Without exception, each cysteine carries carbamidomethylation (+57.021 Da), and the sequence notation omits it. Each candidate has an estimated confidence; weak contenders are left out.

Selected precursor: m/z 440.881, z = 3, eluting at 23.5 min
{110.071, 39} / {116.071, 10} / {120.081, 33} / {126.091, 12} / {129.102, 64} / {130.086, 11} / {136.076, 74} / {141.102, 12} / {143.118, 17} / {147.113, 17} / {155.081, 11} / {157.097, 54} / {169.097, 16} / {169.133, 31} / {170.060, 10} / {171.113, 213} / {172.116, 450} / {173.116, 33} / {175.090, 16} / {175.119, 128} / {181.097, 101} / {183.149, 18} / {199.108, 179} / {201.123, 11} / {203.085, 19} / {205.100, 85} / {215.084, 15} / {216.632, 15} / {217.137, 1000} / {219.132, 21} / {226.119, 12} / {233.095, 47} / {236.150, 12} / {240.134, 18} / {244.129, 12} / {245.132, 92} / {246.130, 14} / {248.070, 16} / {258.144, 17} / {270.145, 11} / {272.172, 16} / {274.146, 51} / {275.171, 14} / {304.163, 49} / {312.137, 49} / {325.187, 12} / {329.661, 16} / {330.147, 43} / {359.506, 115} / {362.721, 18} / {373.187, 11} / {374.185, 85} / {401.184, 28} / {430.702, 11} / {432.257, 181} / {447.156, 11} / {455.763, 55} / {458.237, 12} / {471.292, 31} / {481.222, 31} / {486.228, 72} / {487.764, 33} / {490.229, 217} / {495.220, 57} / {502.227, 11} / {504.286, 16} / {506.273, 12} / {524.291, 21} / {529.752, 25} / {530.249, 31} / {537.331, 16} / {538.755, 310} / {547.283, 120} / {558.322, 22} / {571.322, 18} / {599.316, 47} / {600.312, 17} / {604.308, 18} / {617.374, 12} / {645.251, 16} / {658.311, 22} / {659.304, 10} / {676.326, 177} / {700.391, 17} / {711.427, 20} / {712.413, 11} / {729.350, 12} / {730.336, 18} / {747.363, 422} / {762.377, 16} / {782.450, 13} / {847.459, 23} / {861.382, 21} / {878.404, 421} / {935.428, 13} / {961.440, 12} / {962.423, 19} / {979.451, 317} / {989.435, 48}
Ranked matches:
#1 MIPTMAEDKER | 99%
Monoisotopic mass: 1319.6214 Da; Share of listed intensity explained: 73%; Bond coverage: 9 of 10; Precursor neutral mass: 1319.621 Da; Order not shown by the fragments: M1-I2
Peak labels: 217.14 a2, 747.36 y6, 878.40 y7, 979.45 y8, 538.76 y9 2+, 490.23 y8 2+, 171.11 internal PT-CO, 432.26 y3, 199.11 internal PT, 676.33 y5, 175.12 y1, 547.28 y4, 359.51 y9 3+, 181.10 internal PT-H2O, 245.13 b2, 205.10 internal TM-CO, 374.19 y6 2+, 274.15 y4 2+, 312.14 internal PTM-H2O, 304.16 y2, 233.10 internal TM, 330.15 internal PTM, 481.22 y8-H2O 2+, 401.18 internal PTMA, 529.75 y9-H2O 2+, 658.31 y5-H2O, 861.38 y7-NH3, 962.42 y8-NH3, 203.09 internal MA, 730.34 y6-NH3, 240.13 internal KE-H2O, 258.14 internal KE, 645.25 internal PTMAED, 175.09 internal MA-CO, 329.66 y5-H2O 2+, 216.63 y3 2+, 215.08 internal TM-H2O, 961.44 y8-H2O, 244.13 internal DK, 729.35 y6-H2O, 447.16 internal MAED, 430.70 y7-H2O 2+, 659.30 y5-NH3

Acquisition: Recorded for this sample: run type: standard. Peptides were fragmented with HCD. No biological sample was used; the peptides were synthesised.